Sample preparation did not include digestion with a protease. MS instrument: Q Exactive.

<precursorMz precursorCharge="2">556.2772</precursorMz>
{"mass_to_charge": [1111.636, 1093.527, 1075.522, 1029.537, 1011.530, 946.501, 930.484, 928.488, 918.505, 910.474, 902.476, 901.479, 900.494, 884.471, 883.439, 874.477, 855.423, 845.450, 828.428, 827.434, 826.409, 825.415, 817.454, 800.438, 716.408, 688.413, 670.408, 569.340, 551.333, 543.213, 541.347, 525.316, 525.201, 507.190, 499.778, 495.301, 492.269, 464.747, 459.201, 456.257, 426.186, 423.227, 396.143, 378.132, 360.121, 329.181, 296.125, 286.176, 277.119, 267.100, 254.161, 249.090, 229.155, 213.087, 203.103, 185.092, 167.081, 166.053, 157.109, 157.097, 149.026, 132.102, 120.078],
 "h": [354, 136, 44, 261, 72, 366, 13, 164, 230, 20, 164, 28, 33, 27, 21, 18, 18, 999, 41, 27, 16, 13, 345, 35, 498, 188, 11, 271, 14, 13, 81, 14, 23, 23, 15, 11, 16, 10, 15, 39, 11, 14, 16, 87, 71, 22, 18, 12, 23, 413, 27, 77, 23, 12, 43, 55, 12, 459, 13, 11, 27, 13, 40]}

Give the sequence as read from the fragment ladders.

The precursor at m/z 556.2772 with charge 2+ has a neutral mass of 1110.540 Da.

y ions, from the C-terminus, starting at water plus a proton (19.018):
y1 166.053: +147.035 = M(+15.99)
y2 267.100: +101.047 = T
y3 396.143: +129.043 = E
y4 543.213: +147.070 = F
The whole peptide (MH+) lies 568.33 above the last y ion, matching a gap of unknown composition

b series (read from the N-terminus; start 1.007, a proton):
b2 254.161: +253.154 = a gap that may be P + R (this step gives no order)
b4 456.257: +202.096 = a gap that may be A + M, or C + V, or T + T (this step gives no order)
b5 569.340: +113.083 = L/I
b6 716.408: +147.068 = F
b7 845.450: +129.042 = E
b8 946.501: +101.051 = T
From the final b ion to the whole peptide (MH+ minus water): 147.04 = M(+15.99)

These singly charged ions give only part of the sequence: [253.154][202.096]LFETM(ox). Leu and Ile weigh the same, so both are written L.

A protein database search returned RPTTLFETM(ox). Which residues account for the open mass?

253.154 = RP (calculated 253.154)
202.096 = TT (calculated 202.095)
Its calculated mass is 1110.538 Da, and the precursor gives 1110.540.

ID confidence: 0.99
Annotation:
166.053	y1
203.103	y2-CH4SO
249.090	y2-H2O
254.161	b2
267.100	y2
277.119	int(FE)
378.132	y3-H2O
396.143	y3
423.227	b7++
456.257	b4
464.747	b8-H2O++
525.201	y4-H2O
541.347	a5
543.213	y4
551.333	b5-H2O
569.340	b5
688.413	a6
716.408	b6
817.454	a7
827.434	b7-H2O
828.428	b7-NH3
845.450	b7
918.505	a8
928.488	b8-H2O
946.501	b8